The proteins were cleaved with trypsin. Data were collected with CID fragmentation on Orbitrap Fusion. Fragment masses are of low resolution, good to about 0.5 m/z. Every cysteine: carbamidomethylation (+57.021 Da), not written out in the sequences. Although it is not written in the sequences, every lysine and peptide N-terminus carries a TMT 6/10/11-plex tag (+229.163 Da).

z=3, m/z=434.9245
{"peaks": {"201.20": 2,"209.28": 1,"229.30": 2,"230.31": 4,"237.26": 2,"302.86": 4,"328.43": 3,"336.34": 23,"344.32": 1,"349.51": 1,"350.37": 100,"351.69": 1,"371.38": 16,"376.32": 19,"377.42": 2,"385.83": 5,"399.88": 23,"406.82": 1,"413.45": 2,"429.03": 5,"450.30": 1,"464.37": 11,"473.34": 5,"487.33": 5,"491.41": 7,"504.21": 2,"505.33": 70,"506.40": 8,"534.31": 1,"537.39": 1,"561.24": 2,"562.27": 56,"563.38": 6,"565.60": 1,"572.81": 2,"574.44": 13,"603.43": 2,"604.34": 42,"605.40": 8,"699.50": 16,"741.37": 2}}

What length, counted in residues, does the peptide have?
The peptide has 7 residues.

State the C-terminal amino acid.
That is lysine (K).

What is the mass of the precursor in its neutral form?
Neutral mass: 1301.752 Da; formula: (m/z − 1.00728) × 3.

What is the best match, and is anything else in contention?
NFAHVEK [99%]

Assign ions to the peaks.
350.37 b4(2+); 505.33 y2; 562.27 b3; 604.34 y3; 399.88 b5(2+); 376.32 y1; 371.38 y4(2+); 699.50 b4; 464.37 b6(2+); 506.40 y2 iso1; 605.40 y3 iso1; 491.41 b2; 563.38 b3 iso1; 487.33 y2-H2O; 473.34 b2-H2O; 429.03 prec-H2O(3+); 302.86 y3(2+); 377.42 y1 iso1